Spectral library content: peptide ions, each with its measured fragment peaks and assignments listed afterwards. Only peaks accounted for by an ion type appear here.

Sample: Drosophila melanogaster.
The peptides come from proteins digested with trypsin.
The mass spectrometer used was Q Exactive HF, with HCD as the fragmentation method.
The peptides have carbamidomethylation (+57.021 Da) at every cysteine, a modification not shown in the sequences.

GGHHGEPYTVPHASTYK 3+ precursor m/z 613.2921
129.103 20 y1-H2O
130.087 23 y1-NH3
136.076 19 imm. Y
147.113 16 y1
234.098 12 b3-H2O
235.119 37 int. PH
252.108 14 b3
306.119 10 int. HGE-H2O
306.154 8 int. PHA
324.129 14 int. HGE
336.647 16 b7 2+
353.679 19 y6 2+
361.173 17 a4
389.166 12 b4
402.206 40 y7 2+
418.178 11 b8 2+
459.697 20 b9-H2O 2+
498.256 18 y4
569.296 28 y5
575.232 46 b6
706.349 23 y6
785.399 13 y7-H2O
803.407 100 y7
835.346 14 b8
918.388 37 b9-H2O
936.401 15 b9
1003.524 12 y9
1017.468 17 b10-H2O
Match confidence: 0.99

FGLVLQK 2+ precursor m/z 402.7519
72.082 5 imm. V
84.045 3 imm. Q-NH3
84.081 6 imm. K-NH3
86.097 33 imm. L/I
101.072 4 imm. Q
120.081 100 imm. F
129.103 7 y1-H2O
130.087 4 y1-NH3
147.113 10 y1
177.102 7 a2
185.165 4 int. LV-CO
205.097 10 b2
213.160 5 int. LV
242.151 6 int. LQ
257.161 5 y2-H2O
258.144 7 y2-NH3
270.181 9 int. GLV
275.171 8 y2
318.182 4 b3
341.219 2 int. VLQ
383.264 2 int. GLVL
388.255 12 y3
487.323 8 y4
657.429 6 y6
Match confidence: 0.99

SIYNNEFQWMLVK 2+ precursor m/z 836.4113
120.081 9 imm. F
129.102 8 y1-H2O
130.086 23 y1-NH3
136.076 100 imm. Y
147.113 35 y1
173.129 98 a2
201.123 29 b2
246.181 10 y2
359.264 28 y3
490.307 23 y4
676.386 30 y5
804.441 17 y6
951.521 32 y7
1080.558 10 y8
1194.593 21 y9
1308.632 16 y10
Match confidence: 0.99

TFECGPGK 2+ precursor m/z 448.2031
70.066 47 imm. P
74.061 20 a1
84.045 19 imm. E-H2O
84.081 42 imm. K-NH3
120.081 25 imm. F
129.103 100 y1-H2O
130.087 27 y1-NH3
147.113 38 y1
186.124 12 y2-H2O
221.129 94 a2
249.123 11 b2
301.187 13 y3
358.208 18 y4
518.239 17 y5
647.287 21 y6
Match confidence: 0.99

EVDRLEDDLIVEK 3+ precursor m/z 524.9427
129.102 41 y1-H2O
130.086 39 y1-NH3
147.113 57 y1
201.123 52 a2
211.107 11 b2-H2O
229.119 22 b2
258.144 52 y2-H2O
276.155 49 y2
344.145 18 b3
375.223 85 y3
482.235 100 b4-H2O
488.310 59 y4
595.322 59 b5-H2O
601.393 26 y5
672.854 20 y11 2+
716.421 8 y6
724.364 34 b6-H2O
831.448 22 y7
839.394 21 b7-H2O
954.416 94 b8-H2O
1067.500 21 b9-H2O
Match confidence: 0.95